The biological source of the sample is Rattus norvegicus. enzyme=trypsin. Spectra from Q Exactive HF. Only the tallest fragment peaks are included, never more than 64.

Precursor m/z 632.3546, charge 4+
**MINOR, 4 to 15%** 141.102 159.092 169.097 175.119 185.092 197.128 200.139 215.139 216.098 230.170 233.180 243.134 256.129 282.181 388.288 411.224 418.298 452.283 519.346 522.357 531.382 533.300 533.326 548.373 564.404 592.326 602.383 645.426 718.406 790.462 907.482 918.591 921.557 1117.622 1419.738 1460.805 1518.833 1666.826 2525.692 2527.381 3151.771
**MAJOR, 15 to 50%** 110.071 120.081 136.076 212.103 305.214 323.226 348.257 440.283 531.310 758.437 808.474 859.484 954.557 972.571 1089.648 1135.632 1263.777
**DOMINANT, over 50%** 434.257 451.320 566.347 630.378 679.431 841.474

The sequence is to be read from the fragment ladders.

For the precursor at m/z 632.3546 in charge state 4+, the neutral mass is 2525.389 Da.

y-ion series, C-terminus onward, starting at 19.018 (water plus a proton):
y1 451.320: +432.302 = K(+304.21)
y2 566.347: +115.027 = D
y3 679.431: +113.084 = L/I
y4 808.474: +129.043 = E
y5 921.557: +113.083 = L/I
y7 1089.648: +168.091 = a mass that would fit A + P
Remainder from the last y ion to MH+: 1436.75 = residues left unassigned

b-ion ladder, read starting at the N-terminus, from a single proton (1.007):
b1 434.257: +433.250 = E with the terminal +304.21
b2 531.310: +97.053 = P
b3 630.378: +99.068 = V
b4 758.437: +128.059 = Q
b5 859.484: +101.047 = T
b6 972.571: +113.087 = L/I
b7 1135.632: +163.061 = Y

b 1135.632 plus y 1089.648 differs from the neutral mass plus two protons by 302.12 = residues left unassigned

Result: (tmtpro)-EPVQTLY[302.12][168.091]LELDK(tmtpro), incomplete where a mass is shown. L stands for leucine or isoleucine, which have the same mass.

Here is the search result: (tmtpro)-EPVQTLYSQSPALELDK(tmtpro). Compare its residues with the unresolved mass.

SQS weighs 302.123, for the gap of 302.12.
PA weighs 168.090, for the gap of 168.091.
Total: 2525.387 Da calculated, 2525.389 Da from the precursor.

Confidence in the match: 0.99
Fragment assignments:
- y1, 451.320
- y2, 566.347
- b3, 630.378
- b5-H2O, 841.474
- b1, 434.257
- y3, 679.431
- b5, 859.484
- b4, 758.437
- b2, 531.310
- y4, 808.474
- y7, 1089.648
- imm. Y, 136.076
- b6, 972.571
- tag ion, 305.214
- b6-H2O, 954.557
- b7, 1135.632
- int. PA, 169.097
- int. TL, 215.139
- a3, 602.383
- int. PALE, 411.224
- y5, 921.557
- int. SQ, 216.098
- int. LE, 243.134
- y4-H2O, 790.462
- int. PA-CO, 141.102
- int. SPA, 256.129
- b10-H2O, 1419.738
- int. PAL, 282.181
- int. PV, 197.128
- b7-H2O, 1117.622
- int. SP, 185.092